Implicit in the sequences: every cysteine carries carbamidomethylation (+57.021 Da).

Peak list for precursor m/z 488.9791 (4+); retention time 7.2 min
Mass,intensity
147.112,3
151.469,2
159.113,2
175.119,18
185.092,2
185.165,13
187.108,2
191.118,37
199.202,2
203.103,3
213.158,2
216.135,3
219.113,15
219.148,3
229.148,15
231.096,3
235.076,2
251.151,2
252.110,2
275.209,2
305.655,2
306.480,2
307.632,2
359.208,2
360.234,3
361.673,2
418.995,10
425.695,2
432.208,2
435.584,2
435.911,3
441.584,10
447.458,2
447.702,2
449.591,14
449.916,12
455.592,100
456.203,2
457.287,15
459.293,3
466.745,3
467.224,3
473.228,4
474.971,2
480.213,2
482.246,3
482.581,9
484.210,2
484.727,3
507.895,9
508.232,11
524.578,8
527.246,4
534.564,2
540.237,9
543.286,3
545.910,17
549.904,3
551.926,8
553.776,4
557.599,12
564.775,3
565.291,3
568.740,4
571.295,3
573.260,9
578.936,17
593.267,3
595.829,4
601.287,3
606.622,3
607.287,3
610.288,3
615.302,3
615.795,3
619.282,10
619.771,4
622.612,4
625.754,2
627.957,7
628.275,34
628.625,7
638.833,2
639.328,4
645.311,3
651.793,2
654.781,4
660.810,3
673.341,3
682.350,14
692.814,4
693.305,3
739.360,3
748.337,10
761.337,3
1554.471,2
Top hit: AFVNHMM(ox)SSHSNHPGKR
Certainty: weak
Alternatives: AFVNHM(ox)MSSHSNHPGKR - weak
Protein: Zinc finger protein 280C (ZNF280C, Q8ND82)
Fragment assignments for the leading candidate: 175.119 is y1; 191.118 is a2; 219.113 is b2; 229.148 is y4++; 360.234 is y3; 457.287 is y4; 466.745 is y8++; 484.727 is precursor-NH3++++; 507.895 is y13+++; 508.232 is y13+++ M+1; 545.910 is y14+++; 553.776 is y10++; 578.936 is y15+++; 627.957 is y16+++; 660.810 is y12-CH4SO++; 692.814 is y12++; 761.337 is y13++

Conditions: Species of origin: Homo sapiens. Sample conditions: strain: U2OS; treatment: hydroxyurea; time: 2 h; extract: His10-SUMO-2 conjugate purification (denaturing). Proteins were subjected to digestion with trypsin. Peptides were fragmented with HCD.